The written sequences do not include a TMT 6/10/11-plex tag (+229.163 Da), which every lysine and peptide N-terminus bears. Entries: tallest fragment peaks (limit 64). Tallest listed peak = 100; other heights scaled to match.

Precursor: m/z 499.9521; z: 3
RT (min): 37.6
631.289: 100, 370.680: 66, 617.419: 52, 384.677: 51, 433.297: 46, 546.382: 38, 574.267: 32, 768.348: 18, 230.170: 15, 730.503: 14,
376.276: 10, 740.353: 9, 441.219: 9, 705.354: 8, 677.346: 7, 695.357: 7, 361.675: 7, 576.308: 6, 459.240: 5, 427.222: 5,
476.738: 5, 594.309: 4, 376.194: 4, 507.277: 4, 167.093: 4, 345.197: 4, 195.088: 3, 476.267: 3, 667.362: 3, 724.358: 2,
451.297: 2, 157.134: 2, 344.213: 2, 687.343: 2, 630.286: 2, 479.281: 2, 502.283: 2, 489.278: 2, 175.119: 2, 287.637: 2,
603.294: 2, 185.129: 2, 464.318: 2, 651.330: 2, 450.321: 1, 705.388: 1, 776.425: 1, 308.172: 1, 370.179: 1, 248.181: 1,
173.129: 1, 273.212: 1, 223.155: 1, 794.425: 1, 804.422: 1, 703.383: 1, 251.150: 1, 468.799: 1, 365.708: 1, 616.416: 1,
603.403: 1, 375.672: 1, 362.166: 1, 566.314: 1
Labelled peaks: internal LA-CO = 157.13 | internal GH-CO = 167.09 | internal LA = 185.13 | internal GH = 195.09 | internal HL-CO = 223.16 | tag ion = 230.17 | internal HL = 251.15 | internal GHL = 308.17 | b1 = 345.20 | b5-H2O++ = 375.67 | y1 = 376.28 | b5++ = 384.68 | y2 = 433.30 | b6++ = 441.22 | b2 = 459.24 | b7++ = 476.74 | y3 = 546.38 | b3 = 574.27 | a4 = 603.29 | y4 = 617.42 | b4 = 631.29 | y5 = 730.50 | a5 = 740.35 | b5 = 768.35
Peptide: DNDGHLALGK - very strong
Modified residues: only the fixed ones | Bond coverage: 9 of 9 | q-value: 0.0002 | Source protein: Glutathione S-transferase S1 (GstS1, P41043) | Residues: 185-194 | Order taken from the database: none

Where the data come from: The sample was taken from Drosophila melanogaster. Experimental condition: run type: fraction series; strain: w1118; material: thorax (skeletal muscle), male; mixed conditions: age 1 week and 8 weeks; fraction: 12. Proteolytic enzyme: trypsin. Instrument: Orbitrap Fusion; fragmentation: HCD.